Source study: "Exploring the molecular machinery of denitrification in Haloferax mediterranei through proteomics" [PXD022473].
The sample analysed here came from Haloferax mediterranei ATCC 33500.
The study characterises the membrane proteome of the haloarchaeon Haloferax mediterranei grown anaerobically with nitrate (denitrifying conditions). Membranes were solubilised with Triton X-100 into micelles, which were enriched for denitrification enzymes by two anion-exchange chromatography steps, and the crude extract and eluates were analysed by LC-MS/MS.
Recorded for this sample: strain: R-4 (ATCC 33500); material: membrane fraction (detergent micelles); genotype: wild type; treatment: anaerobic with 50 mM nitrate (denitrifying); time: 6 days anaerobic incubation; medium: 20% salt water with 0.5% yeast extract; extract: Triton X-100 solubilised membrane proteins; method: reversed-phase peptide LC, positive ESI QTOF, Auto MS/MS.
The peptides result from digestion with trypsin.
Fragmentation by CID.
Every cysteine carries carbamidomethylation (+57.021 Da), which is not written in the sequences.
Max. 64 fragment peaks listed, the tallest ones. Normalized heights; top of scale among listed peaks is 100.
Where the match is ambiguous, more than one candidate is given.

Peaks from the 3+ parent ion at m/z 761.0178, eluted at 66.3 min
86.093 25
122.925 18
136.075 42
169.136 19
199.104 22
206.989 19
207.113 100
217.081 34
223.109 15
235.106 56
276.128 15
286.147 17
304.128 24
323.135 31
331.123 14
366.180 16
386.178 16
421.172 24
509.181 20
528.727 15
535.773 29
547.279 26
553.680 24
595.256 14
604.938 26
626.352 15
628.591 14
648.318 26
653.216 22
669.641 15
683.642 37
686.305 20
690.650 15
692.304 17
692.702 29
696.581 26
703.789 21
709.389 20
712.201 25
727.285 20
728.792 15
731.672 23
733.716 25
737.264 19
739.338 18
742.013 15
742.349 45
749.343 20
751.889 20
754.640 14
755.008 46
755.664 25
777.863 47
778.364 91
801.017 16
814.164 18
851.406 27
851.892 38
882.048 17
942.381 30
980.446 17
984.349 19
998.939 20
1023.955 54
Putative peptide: AYSEEFAADVEHFHTSVADR
How sure: strong
Mods: none
Formula: C100H141N27O35
Error: +10.2 ppm
Bonds covered: 7 of 19
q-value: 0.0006
Source protein: Gas vesicle protein C (gvpC, Q02228)
Position in protein: 64-83
Taxon: Haloferax mediterranei
Precursor neutral mass: 2280.032 Da
Fragment annotation: Y immonium = 136.075; a2 = 207.113; b2 = 235.106; b3-H2O = 304.128; FHT internal = 386.178; YSEE internal = 509.181; y5 = 547.279; y6 = 648.318; b6 = 727.285; y13 2+ = 742.349; precursor-H2O 3+ = 755.008; y14 2+ = 777.863; y15 2+ = 851.406; y17 2+ = 980.446; y18 2+ = 1023.955